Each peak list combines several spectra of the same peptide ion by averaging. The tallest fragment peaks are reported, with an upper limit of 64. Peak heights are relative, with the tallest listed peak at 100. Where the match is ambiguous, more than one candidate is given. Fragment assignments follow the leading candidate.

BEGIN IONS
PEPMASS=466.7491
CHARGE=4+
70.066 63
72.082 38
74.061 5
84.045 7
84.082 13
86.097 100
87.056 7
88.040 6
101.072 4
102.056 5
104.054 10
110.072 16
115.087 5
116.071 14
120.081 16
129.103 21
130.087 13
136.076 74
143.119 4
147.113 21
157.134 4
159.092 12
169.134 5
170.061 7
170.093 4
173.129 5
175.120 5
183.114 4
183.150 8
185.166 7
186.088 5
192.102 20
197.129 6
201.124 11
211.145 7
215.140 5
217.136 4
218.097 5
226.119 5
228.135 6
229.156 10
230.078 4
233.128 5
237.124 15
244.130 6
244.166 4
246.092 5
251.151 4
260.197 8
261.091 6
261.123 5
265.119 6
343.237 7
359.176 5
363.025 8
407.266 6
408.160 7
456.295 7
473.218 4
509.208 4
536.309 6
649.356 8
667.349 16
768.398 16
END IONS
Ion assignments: y1 +K = 147.113; y1^2+ = 74.061; y3 +PV = 343.237; b2 +NM = 246.092; b3 +I = 359.176; b4 +N = 473.218; y1-H2O = 129.103; y1-NH3 = 130.087; y2-NH3 = 229.156; a1 = 87.056; a2 = 218.097; int(PV-CO) = 169.134; int(PV) = 197.129; int(TL) = 215.140; int(IN) = 228.135; int(NN(+0.98)) = 230.078; imm. P = 70.066; imm. V = 72.082; imm. Q-NH3 = 84.045; imm. K-NH3 = 84.082; imm. L/I = 86.097; imm. Q = 101.072; imm. M = 104.054; imm. H = 110.072
Best hit: NMINVALNN(+0.98)GTLQHPVK - leaning; or NMINVALN(+0.98)NGTLQHPVK - doubtful; or NMIN(+0.98)VALNNGTLQHPVK - doubtful

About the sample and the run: The sample was prepared from Escherichia coli. The peptide ions were fragmented by HCD.